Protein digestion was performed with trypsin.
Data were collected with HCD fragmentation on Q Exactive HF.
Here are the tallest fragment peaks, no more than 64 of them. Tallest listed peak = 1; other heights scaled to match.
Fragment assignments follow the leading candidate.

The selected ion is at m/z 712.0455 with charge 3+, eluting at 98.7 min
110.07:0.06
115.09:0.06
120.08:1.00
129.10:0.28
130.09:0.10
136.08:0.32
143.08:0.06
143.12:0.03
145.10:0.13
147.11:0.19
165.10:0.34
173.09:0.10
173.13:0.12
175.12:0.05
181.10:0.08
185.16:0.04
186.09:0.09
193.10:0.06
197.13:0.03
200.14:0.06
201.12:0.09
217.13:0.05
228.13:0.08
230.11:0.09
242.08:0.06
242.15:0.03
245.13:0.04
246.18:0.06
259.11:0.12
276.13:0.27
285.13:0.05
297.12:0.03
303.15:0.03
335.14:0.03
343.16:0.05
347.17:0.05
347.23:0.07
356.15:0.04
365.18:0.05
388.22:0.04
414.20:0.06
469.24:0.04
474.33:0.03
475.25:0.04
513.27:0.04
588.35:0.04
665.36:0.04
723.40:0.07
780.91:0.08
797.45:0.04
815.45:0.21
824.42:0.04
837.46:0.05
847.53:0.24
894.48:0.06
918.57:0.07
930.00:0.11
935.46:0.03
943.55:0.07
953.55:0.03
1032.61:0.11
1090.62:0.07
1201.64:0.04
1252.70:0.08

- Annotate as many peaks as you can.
  147.11 y1 +K; 246.18 y2 +V; 347.23 y3 +T; 815.45 y7; 943.55 y8 +K; 1090.62 y9 +F; 723.40 y12++ +VQQ; 780.91 y13++ +D; 837.46 y14++ +L; 894.48 y15++ +N; 930.00 y16++ +A; 276.13 b2 +FQ; 347.17 b3 +A; 129.10 y1-H2O; 130.09 y1-NH3; 797.45 y7-H2O; 1201.64 y10-NH3; 665.36 y11-NH3++; 259.11 b2-NH3; 173.13 internal TV-CO; 186.09 internal AN; 200.14 internal NL-CO; 201.12 internal TV; 228.13 internal NL; 343.16 internal NLD; 356.15 internal PEE; 414.20 internal ANLD; 120.08 F immonium

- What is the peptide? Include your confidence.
  FQANLDVQQFKPEEITVK (confidence 99%)

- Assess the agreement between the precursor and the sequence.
  The calculated m/z comes out at 712.0441, for an error of +1.9 ppm.

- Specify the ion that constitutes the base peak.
  m/z 120.08 corresponds to F immonium, i.e. the immonium ion of phenylalanine.

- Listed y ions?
  y1, y2, y3, y7, y8, y9, y12, y13, y14, y15 and y16.